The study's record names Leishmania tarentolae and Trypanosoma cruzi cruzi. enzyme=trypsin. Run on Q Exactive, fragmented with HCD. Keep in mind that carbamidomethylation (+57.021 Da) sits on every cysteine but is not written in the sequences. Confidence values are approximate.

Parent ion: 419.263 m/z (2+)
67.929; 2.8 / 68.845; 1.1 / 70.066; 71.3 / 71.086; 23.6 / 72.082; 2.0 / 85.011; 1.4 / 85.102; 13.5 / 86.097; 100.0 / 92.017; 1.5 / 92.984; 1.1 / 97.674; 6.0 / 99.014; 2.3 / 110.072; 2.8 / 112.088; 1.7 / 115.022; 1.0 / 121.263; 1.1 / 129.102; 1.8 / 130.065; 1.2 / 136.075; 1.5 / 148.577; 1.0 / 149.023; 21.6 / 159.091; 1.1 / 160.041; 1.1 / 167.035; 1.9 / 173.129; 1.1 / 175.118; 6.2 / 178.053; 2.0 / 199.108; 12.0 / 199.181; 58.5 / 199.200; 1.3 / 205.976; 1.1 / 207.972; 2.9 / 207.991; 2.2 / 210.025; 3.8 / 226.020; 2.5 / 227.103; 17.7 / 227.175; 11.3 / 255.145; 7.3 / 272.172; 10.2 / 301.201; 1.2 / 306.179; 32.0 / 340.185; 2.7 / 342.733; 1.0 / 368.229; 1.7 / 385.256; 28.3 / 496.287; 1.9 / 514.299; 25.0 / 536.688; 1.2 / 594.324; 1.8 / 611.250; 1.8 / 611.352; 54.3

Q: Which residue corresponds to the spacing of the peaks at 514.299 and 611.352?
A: The distance between the peaks is 97.053, which fits the residue mass of proline (P), 97.053.

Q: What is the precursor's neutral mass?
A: The value is 836.511 Da, the product of (m/z − 1.00728) and 2.

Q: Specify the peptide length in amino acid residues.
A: The peptide is 7 residues long.

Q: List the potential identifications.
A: LLPELPR [0.99]

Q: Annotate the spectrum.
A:
  86.10 imm. L/I
  70.07 imm. P
  199.18 a2
  611.35 y5
  306.18 y5++
  385.26 y3
  514.30 y4
  227.10 internal PE
  199.11 internal PE-CO
  227.18 b2
  272.17 y2
  255.15 y2-NH3
  175.12 y1
  340.19 internal LPE
  496.29 y4-H2O
  594.32 y5-NH3
  112.09 imm. R-NH3
  368.23 y3-NH3

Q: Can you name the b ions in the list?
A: b2.

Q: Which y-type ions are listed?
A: y1, y2, y3, y4 and y5.

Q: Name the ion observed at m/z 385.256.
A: m/z 385.256 is assigned as y3, that is, the last 3 residues (LPR), charge 1+.

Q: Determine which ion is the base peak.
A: You are looking at imm. L/I at m/z 86.097, which corresponds to the immonium ion of leucine or isoleucine.